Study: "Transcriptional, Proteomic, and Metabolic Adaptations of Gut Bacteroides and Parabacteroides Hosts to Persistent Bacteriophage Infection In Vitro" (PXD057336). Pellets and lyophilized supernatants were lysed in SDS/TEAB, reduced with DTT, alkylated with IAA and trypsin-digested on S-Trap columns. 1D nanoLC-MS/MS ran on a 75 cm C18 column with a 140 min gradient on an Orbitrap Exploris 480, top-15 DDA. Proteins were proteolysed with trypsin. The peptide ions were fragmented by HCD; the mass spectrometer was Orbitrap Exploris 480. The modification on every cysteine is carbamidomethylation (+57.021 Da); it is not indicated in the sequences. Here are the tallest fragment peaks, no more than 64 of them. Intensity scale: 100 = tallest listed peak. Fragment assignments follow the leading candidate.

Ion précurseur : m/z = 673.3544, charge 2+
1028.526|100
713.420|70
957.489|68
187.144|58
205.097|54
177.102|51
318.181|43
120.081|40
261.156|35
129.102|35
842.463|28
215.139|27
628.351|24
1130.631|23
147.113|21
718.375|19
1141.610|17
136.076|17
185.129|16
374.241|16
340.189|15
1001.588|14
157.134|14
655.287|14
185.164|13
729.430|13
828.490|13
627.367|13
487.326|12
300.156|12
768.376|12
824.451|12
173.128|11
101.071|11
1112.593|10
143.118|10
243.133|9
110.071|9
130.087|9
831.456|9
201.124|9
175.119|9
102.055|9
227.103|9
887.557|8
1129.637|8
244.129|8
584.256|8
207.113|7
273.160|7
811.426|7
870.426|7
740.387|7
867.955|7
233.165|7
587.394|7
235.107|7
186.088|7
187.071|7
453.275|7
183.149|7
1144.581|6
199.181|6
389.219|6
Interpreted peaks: 147.113: y1 | 261.156: y2 | 374.241: y3 | 487.326: y4 | 713.420: y6 | 842.463: y7 | 957.489: y8 | 1028.526: y9 | 1141.610: y10 | 205.097: b2 | 318.181: b3 | 389.219: b4 | 129.102: y1-H2O | 130.087: y1-NH3 | 244.129: y2-NH3 | 824.451: y7-H2O | 177.102: a2 | 157.134: int(IA-CO) | 185.129: int(IA) | 187.071: int(AD) | 215.139: int(EL-CO) | 227.103: int(EP) | 243.133: int(EL) | 300.156: int(IAD) | 340.189: int(PEL) | 102.055: immonium E | 120.081: immonium F
Best match: GFIADEPELINK 0.99
Mods: none
Chemical formula: C61H96N14O20
Explained intensity: 63%
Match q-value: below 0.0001
Measured neutral mass: 1344.694 Da
Residues the ladder does not order: G1-F2, P7-E8